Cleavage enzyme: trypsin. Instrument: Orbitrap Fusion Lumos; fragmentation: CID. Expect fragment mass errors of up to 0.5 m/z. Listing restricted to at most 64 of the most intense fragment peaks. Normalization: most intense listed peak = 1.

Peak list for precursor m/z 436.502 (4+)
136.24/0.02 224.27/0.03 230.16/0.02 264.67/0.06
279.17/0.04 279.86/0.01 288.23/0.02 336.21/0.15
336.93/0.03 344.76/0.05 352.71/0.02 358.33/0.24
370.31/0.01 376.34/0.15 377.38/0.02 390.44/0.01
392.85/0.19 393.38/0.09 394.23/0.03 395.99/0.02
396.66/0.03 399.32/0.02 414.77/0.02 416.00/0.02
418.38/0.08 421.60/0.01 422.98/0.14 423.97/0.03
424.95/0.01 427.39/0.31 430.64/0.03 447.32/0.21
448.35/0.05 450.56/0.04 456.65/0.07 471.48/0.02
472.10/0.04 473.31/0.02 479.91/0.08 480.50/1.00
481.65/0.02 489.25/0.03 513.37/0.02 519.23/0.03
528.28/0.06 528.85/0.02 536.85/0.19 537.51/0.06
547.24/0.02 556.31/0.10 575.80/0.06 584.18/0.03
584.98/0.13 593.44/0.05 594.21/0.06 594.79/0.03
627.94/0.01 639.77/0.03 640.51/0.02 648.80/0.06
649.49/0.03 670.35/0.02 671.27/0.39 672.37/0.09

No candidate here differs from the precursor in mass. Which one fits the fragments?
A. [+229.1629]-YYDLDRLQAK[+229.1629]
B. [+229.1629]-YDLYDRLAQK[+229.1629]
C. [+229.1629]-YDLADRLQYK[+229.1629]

Selected: A, [+229.1629]-YYDLDRLQAK[+229.1629].

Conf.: very strong, 99%
Peak annotations: y1-H2O or y7^3 (358.33), y1 (376.34), y1 isotope (377.38), b4^2 (392.85), b1 (393.38), b1 isotope (394.23), y5^2 (422.98), y2 (447.32), y2 isotope (448.35), y6^2 (480.50), y7^2 (536.85), b2 (556.31), b7^2 (584.98), b3 (671.27), b3 isotope (672.37)